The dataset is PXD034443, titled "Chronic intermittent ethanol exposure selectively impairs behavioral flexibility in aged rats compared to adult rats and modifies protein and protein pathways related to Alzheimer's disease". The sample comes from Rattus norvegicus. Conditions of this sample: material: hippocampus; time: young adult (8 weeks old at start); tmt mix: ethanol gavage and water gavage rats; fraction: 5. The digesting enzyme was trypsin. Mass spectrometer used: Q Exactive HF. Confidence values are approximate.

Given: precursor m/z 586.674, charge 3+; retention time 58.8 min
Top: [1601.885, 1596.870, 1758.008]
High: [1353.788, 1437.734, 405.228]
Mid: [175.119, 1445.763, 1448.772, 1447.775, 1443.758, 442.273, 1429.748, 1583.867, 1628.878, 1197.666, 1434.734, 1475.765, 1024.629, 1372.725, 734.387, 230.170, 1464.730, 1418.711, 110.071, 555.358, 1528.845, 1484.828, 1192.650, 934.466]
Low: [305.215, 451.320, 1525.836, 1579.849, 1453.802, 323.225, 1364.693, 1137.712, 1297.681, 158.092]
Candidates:
#1 [+304.2071]-SK[+304.2071]AEITDMVR: high, 99%
Modifications: a TMTpro tag on the N-terminus and a TMTpro tag on K2
Chemical formula: C63[13C]14H134N16[15N]4O23S
Calculated mass: 1757.0003 Da
Backbone bonds with an ion: 6 of 9
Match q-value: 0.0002
Neutral mass: 1757.000 Da
Residues the ladder does not order: S1-K2, A3-E4, T6-D7
Fragment matches:
158.092 y1-NH3
175.119 y1
305.215 cleaved tag
405.228 y3
734.387 y6
934.466 y8
1024.629 b4
1137.712 b5
1353.788 b7
1484.828 b8
1758.008 parent